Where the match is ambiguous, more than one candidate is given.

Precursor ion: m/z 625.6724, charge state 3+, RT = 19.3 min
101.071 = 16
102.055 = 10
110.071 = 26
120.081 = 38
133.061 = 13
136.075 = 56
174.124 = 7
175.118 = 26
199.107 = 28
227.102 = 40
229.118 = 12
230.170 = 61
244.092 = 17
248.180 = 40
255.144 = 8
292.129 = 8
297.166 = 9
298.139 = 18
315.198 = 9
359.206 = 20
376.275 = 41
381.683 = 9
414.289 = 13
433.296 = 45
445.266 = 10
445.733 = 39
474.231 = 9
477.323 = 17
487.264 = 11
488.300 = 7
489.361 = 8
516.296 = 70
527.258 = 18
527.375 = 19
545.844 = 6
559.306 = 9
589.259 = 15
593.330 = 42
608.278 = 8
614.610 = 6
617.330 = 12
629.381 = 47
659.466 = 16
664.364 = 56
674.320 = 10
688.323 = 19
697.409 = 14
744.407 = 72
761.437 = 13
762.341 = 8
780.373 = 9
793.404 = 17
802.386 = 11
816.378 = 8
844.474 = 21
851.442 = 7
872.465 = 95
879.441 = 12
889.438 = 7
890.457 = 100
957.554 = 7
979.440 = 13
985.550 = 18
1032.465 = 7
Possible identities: {"(+229.16)-GASALDQIPEAC(+57.02)GK(+229.16)": 0.99}
Precursor error: -1.1 ppm | Intensity explained: 61% | Bonds covered: 10 of 13 | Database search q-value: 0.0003 | Observed mass: 1873.995 Da | Residues the ladder does not order: G1-A4
Marked peaks: {"y1+": 376.275, "y2+": 433.296, "y3+": 593.330, "y3++": 297.166, "y4+": 664.364, "y5+": 793.404, "y6+": 890.457, "y6++": 445.733, "b4+": 516.296, "b5+": 629.381, "b6+": 744.407, "b7+": 872.465, "b8+": 985.550, "a4+": 488.300, "a7+": 844.474, "a8+": 957.554, "internal PE-CO": 199.107, "internal PE": 227.102, "internal LD": 229.118, "internal DQ": 244.092, "internal PEA": 298.139, "imm Q": 101.071, "imm E": 102.055, "intact tag": 230.170}

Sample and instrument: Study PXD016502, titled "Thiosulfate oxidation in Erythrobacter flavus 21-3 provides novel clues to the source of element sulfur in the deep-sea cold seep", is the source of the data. Material from Qipengyuania flava was analysed. The sample was digested using trypsin. Measured on Q Exactive Plus (HCD).